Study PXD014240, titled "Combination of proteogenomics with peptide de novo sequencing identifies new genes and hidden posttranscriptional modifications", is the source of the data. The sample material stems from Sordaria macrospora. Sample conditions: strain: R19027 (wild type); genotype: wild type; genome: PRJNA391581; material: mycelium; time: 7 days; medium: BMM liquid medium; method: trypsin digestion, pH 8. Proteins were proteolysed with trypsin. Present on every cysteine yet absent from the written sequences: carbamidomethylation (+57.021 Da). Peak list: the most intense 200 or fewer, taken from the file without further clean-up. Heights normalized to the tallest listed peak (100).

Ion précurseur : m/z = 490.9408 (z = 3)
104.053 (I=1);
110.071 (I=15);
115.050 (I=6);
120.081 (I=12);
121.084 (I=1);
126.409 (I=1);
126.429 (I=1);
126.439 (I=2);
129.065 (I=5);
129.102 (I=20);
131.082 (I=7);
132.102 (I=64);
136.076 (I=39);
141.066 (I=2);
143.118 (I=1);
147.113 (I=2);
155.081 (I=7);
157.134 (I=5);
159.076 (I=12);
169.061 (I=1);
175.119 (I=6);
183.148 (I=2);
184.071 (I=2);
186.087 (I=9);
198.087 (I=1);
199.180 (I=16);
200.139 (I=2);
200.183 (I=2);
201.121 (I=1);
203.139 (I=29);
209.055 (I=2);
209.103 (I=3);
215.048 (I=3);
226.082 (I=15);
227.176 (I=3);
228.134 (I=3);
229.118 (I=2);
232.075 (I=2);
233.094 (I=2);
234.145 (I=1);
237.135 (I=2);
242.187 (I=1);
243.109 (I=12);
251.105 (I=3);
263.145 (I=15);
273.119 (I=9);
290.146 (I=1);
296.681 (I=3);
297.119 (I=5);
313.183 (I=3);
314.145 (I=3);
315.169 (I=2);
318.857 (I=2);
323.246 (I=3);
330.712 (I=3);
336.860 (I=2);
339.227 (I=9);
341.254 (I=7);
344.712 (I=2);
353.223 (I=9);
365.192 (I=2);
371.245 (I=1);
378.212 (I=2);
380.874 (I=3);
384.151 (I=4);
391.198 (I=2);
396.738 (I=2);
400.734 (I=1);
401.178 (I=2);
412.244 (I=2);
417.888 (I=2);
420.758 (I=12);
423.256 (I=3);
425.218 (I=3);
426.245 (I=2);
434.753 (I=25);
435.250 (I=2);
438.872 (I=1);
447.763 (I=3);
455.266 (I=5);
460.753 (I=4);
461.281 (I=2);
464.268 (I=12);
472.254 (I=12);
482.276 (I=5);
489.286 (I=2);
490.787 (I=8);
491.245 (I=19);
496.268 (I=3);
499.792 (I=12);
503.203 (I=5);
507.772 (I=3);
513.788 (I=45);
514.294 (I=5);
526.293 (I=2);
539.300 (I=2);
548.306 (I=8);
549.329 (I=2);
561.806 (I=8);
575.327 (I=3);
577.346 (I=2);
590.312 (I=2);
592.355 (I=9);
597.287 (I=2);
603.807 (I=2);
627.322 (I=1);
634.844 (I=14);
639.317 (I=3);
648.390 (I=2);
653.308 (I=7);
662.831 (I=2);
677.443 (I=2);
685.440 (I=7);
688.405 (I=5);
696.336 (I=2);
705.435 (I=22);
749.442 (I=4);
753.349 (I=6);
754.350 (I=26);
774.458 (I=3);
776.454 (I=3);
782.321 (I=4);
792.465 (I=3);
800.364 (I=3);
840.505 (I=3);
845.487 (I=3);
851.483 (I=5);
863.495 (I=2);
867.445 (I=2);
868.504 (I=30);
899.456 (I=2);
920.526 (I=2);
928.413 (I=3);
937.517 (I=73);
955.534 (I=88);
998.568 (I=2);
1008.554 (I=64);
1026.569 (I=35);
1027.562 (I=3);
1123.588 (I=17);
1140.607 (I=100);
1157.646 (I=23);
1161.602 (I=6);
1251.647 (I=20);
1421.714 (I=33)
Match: KLVHNLYSANQAL (prob. 99%)
PTMs: none; Chemical formula: C66H107N19O19; Explained intensity: 63%; Backbone bonds with an ion: 10 of 12; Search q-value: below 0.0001; Observed mass: 1469.801 Da
Fragment annotation:
imm. H: 110.071
int SA-CO: 131.082
y1: 132.102
imm. Y: 136.076
int SA-H2O: 141.066
int SA: 159.076
int AN: 186.087
int NL-CO: 200.139
y2: 203.139
int NL: 228.134
int VH: 237.135
b2: 242.187
int NQ: 243.109
int SAN: 273.119
b5++: 296.681
int ANQ: 314.145
b3-H2O: 323.246
b3: 341.254
b6-NH3++: 344.712
b6++: 353.223
int HNL: 365.192
int NLY: 391.198
int SANQ: 401.178
b7-NH3++: 426.245
b7++: 434.753
b4-NH3: 461.281
b9++: 513.788
b9++ isotope: 514.294
b10-H2O++: 561.806
b5-NH3: 575.327
b5: 592.355
b11++: 634.844
a6: 677.443
b6-NH3: 688.405
b6: 705.435
a7: 840.505
b7-NH3: 851.483
b7: 868.504
b8-H2O: 937.517
b8: 955.534
a9: 998.568
b9-H2O: 1008.554
b9: 1026.569
b10-NH3: 1123.588
b10: 1140.607
b11-NH3: 1251.647